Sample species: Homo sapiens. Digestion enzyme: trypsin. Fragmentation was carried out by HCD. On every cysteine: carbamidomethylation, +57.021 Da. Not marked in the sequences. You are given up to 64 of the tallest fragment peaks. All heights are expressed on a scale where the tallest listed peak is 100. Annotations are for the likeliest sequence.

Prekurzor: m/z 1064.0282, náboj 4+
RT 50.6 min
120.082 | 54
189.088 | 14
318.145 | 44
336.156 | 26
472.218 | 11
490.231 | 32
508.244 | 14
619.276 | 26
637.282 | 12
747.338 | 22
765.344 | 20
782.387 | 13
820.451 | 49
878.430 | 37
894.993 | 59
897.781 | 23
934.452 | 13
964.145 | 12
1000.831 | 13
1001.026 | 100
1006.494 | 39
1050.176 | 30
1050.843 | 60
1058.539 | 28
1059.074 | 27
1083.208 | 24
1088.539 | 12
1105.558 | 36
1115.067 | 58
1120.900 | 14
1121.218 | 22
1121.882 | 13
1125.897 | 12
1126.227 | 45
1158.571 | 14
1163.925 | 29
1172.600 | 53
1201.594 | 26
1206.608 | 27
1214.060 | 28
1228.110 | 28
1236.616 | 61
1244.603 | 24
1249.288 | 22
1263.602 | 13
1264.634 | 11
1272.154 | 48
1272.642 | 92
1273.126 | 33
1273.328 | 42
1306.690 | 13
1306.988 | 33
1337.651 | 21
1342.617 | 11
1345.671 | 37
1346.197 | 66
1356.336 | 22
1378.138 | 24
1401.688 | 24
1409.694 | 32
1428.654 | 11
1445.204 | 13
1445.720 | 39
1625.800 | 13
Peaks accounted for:
820.451  y7
894.993  y16 2+
1001.026  y18 2+
1115.067  y20 2+
1172.600  y21 2+
1272.154  y23 2+
1345.671  y24 2+
1409.694  y25 2+
1445.204  y26 2+
1050.176  y28 3+
1083.208  y29 3+
1125.897  y30 3+
1249.288  y33 3+
189.088  b2
336.156  b3
508.244  b5
637.282  b6
765.344  b7
878.430  b8
1006.494  b9
1105.558  b10
1236.616  b11
1228.110  y22-NH3 2+
1263.602  y23-NH3 2+
318.145  b3-H2O
490.231  b5-H2O
619.276  b6-H2O
747.338  b7-H2O
1088.539  b10-NH3
120.082  immonium F
1126.227  y30 3+ isotope
Hits:
- TSFTAEQLQVMQAQFAQDNNPDAQTLQKLADMTGLSRR (0.90)
Elemental formula: C179H290N54O62S2 | Mass error: +4.6 ppm | Matched intensity: 56% | Order not fixed by the main ion series: T1-S2, T4-A5, A16-Q17, P21-D22, A23-D31, M32-R38